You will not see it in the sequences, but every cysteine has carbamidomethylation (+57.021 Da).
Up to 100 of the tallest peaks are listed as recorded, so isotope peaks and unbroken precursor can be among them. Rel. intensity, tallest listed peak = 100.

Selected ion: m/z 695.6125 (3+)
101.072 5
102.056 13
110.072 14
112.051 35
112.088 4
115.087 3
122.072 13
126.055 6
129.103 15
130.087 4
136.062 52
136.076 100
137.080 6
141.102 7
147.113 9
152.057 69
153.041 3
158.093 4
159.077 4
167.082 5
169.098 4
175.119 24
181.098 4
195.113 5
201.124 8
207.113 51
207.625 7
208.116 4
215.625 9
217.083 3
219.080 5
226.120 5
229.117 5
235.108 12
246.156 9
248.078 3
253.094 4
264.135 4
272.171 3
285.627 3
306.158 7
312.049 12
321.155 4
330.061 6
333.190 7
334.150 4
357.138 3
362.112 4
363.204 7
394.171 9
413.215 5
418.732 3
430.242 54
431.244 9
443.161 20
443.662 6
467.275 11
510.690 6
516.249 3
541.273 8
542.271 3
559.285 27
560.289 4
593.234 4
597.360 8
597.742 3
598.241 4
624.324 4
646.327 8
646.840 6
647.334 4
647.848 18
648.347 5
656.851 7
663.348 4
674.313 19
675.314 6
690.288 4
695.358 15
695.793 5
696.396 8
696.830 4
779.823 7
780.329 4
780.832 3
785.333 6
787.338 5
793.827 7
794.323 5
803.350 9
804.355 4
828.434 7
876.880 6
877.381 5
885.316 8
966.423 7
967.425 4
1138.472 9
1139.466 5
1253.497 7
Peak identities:
y1 +R	175.119
y2 +A	246.156
y3 +S	333.190
y4 +P	430.242
y4^2	215.625
y5 +E	559.285
y6 +D	674.313
y7 +E	803.350
y8 +Y	966.423
y10 +GD	1138.472
y11 +D	1253.497
b2 +YA	235.108
y1-17	158.093
y4-17	413.215
y5-18	541.273
y14-98^2	779.823
y16-98^2	876.880
a2	207.113
internal-AP-28	141.102
internal-SA	159.077
internal-AP	169.098
internal-PP	195.113
internal-HD	253.094
internal-PPS[+79.9663]	362.112
internal-PPS[+79.9663]VH	598.241
Imm-E	102.056
Imm-H	110.072
Imm-R-17	112.088
Imm-Y	136.076
Imm-Y isotope	137.080
a2 isotope	208.116
y4 isotope	431.244
y5 isotope	560.289
y6 isotope	675.314
y14-98^2 isotope	780.329
y14-98^2 2nd isotope	780.832
y7 isotope	804.355
y16-98^2 isotope	877.381
y8 isotope	967.425
y10 isotope	1139.466
Peptide: YAPPS[+79.9663]VHDGDYEDEPSAR
Confidence: 99%
PTMs: phosphorylation on S5
Molecular formula: C86H122N23O36P
Cleavages seen: 11 of 17
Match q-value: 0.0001
Protein match: MARVEL domain-containing protein (NCU09527, Q7S0I2)
Protein's organism: Neurospora crassa

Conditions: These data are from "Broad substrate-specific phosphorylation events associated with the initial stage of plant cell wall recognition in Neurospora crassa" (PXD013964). Organism: Neurospora crassa. Experimental condition: strain: FGSC 2489; genotype: wild type; medium: Vogel's salts, pre-grown on 2% sucrose; treatment: D-xylose; dose: 2 mM; time: 2 minute; extract: IMAC phosphopeptide enrichment. The proteins underwent trypsin digestion. The experiment used Q Exactive as its mass spectrometer.